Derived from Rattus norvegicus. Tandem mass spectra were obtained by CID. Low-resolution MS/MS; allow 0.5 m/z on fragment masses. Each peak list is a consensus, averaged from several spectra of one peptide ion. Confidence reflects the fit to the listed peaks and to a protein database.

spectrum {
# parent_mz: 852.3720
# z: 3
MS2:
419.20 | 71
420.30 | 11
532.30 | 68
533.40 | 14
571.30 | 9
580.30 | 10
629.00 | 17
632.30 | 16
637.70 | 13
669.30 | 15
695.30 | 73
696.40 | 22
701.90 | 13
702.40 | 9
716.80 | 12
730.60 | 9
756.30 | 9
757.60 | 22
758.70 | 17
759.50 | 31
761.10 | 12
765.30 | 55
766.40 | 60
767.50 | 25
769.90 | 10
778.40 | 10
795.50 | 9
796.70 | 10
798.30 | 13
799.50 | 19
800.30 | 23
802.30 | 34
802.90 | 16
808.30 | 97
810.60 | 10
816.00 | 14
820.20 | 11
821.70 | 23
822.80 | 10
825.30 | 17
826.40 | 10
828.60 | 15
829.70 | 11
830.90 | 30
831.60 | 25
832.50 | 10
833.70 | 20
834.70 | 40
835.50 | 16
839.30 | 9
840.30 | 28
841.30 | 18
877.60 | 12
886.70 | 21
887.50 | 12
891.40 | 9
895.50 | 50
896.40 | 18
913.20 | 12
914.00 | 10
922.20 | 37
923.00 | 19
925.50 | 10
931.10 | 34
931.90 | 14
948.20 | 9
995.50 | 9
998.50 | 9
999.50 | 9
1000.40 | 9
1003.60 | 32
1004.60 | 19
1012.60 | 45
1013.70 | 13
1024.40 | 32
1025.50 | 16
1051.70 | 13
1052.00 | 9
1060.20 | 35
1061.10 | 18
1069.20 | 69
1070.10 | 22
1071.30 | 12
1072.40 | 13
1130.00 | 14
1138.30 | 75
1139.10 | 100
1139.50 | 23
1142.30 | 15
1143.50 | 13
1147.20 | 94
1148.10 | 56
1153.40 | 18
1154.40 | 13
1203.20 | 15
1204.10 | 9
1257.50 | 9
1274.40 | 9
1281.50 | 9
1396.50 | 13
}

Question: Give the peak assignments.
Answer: y3 = 419.20; y3 isotope = 420.30; y4 = 532.30; y4 isotope = 533.40; b11²⁺ = 580.30; b12²⁺ = 637.70; b6-NH3 = 669.30; y5 = 695.30; y5 isotope = 696.40; b13²⁺ = 701.90; b20³⁺ = 765.30; y6 = 766.40; y6 isotope = 767.50; y13²⁺ = 769.90; b21³⁺ = 808.30; b15²⁺ = 830.90; y14²⁺ = 834.70; y7 or b16²⁺ = 895.50; b17²⁺ = 931.10; b9-H2O = 999.50; b18-H2O²⁺ = 1003.60; b18²⁺ = 1012.60; y8 = 1024.40; y8 isotope = 1025.50; b19-H2O²⁺ = 1060.20; b19²⁺ = 1069.20; b20²⁺ = 1147.20; y9 = 1153.40; y9 isotope = 1154.40; y10 = 1281.50

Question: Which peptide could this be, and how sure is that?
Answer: QKTQEASDEAADQEEEAYLRED [0.99]

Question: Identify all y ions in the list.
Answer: y3, y4, y5, y6, y8, y9, y10, y13 and y14.

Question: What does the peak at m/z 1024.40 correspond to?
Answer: Peak at m/z 1024.40, assigned y8: the last 8 residues (EEAYLRED), charge 1+.